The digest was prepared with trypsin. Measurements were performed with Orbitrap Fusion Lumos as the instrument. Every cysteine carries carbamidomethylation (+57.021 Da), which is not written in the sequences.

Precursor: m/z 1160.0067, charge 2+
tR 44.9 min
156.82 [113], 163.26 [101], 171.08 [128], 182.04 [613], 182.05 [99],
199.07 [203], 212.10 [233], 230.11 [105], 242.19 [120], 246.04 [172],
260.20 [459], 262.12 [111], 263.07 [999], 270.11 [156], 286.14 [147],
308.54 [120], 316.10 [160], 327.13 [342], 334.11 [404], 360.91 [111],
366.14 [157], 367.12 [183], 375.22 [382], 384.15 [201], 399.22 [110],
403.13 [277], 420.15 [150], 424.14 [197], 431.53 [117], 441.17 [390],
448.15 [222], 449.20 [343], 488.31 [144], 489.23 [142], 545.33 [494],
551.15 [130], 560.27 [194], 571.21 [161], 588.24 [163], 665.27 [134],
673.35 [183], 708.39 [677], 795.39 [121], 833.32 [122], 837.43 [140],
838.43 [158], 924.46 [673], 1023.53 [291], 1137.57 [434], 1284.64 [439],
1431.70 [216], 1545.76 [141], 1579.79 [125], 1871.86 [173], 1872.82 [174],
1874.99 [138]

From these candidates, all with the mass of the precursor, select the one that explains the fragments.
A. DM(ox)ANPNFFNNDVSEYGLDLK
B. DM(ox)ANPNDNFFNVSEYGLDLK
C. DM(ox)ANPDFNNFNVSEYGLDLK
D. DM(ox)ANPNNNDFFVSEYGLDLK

The answer is DM(ox)ANPNDNFFNVSEYGLDLK, option B.

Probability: 99%
Matched peaks:
199.07 → b2-CH4SO
212.10 → int(NP)
242.19 → y2-H2O
260.20 → y2
262.12 → int(NF)
263.07 → b2
270.11 → b3-CH4SO
286.14 → int(GLD)
316.10 → b3-H2O
327.13 → int(PND)
334.11 → b3
375.22 → y3
384.15 → b4-CH4SO
399.22 → int(GLDL)
420.15 → a4
441.17 → int(NPND)
448.15 → b4
449.20 → int(YGLD)
488.31 → y4
545.33 → y5
588.24 → int(PNDNF)
708.39 → y6
837.43 → y7
924.46 → y8
1023.53 → y9
1137.57 → y10
1284.64 → y11
1431.70 → y12
1545.76 → y13
1871.86 → y16